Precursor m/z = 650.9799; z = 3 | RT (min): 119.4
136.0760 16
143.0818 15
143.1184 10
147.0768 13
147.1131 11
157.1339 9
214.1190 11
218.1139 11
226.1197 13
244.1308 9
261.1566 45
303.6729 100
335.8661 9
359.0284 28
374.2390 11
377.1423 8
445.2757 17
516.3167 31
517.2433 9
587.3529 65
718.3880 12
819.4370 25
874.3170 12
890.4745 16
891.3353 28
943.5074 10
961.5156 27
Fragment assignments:
  147.1131 y1 +K
  261.1566 y2 +N
  374.2390 y3 +L
  445.2757 y4 +A
  516.3167 y5 +A
  587.3529 y6 +A
  718.3880 y7 +M
  819.4370 y8 +T
  890.4745 y9 +A
  961.5156 y10 +A
  143.0818 b2 +AA
  891.3353 b8
  244.1308 y2-NH3
  943.5074 y10-H2O
  874.3170 b8-NH3
  214.1190 AAA internal
  377.1423 NDF internal
Candidates:
1. AANDFENEVAATMAAALNK: near certain
Calculated mass: 1949.9153 Da
Precursor error: +1.3 ppm
Cleavages seen: 12 of 18
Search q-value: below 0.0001
Source protein: Elongation factor Ts (tsf, Q8DS12)
Observed mass: 1949.918 Da
Order taken from the database: N3-E8

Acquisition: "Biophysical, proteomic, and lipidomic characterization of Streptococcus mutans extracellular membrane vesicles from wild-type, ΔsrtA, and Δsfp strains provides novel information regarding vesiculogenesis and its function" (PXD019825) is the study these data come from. Material from Streptococcus mutans serotype C was analysed. Experimental condition: material: cytoplasmic membrane; medium: Terleckyj defined medium; genotype: wild type. Proteins were cut into peptides with trypsin. What were the spectra measured on? Q Exactive HF.